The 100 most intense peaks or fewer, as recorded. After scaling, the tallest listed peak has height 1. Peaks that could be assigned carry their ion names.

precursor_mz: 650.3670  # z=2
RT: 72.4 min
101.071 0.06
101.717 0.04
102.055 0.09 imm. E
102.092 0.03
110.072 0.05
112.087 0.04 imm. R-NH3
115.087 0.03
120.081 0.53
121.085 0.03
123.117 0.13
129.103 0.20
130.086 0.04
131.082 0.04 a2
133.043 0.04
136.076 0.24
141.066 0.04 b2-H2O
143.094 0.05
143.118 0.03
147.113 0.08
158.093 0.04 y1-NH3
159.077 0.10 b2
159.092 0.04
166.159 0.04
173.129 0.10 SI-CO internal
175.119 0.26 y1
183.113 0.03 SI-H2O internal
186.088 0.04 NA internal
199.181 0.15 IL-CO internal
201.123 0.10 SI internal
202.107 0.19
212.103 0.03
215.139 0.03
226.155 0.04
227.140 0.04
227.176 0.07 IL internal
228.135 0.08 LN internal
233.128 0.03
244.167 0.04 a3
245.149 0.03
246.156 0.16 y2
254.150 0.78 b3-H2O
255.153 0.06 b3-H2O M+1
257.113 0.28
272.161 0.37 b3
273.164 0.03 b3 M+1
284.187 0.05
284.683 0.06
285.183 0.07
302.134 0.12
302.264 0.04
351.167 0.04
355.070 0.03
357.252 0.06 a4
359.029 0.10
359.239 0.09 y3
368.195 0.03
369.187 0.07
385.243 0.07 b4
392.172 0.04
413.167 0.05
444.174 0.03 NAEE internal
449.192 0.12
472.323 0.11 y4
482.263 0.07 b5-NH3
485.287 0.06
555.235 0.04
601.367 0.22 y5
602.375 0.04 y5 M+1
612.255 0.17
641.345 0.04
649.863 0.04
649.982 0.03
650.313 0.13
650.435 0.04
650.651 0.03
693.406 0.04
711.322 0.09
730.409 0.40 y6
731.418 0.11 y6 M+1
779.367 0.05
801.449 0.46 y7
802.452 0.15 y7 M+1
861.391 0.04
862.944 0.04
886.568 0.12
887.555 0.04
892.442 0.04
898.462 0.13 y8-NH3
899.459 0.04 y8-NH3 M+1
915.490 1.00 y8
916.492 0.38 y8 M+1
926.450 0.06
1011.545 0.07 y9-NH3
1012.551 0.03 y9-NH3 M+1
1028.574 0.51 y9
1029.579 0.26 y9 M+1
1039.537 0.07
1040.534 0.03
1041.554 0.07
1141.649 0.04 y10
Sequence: ASILNAEELLAR 0.99
Mods: none
Elemental formula: C56H98N16O19
Theoretical neutral mass: 1298.7194 Da
Error: +0.0 ppm
Matched intensity: 61%
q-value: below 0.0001
Measured neutral mass: 1298.719 Da

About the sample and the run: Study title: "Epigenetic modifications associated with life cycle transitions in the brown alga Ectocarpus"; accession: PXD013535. The sample material stems from Ectocarpus siliculosus. Sample conditions: strain: Ec32; material: histones from isolated nuclei; extract: acid-extracted histones, SDS-PAGE gel band, protease digest. Protease for the digest: trypsin. How were the spectra acquired? On Q Exactive HF-X, using HCD.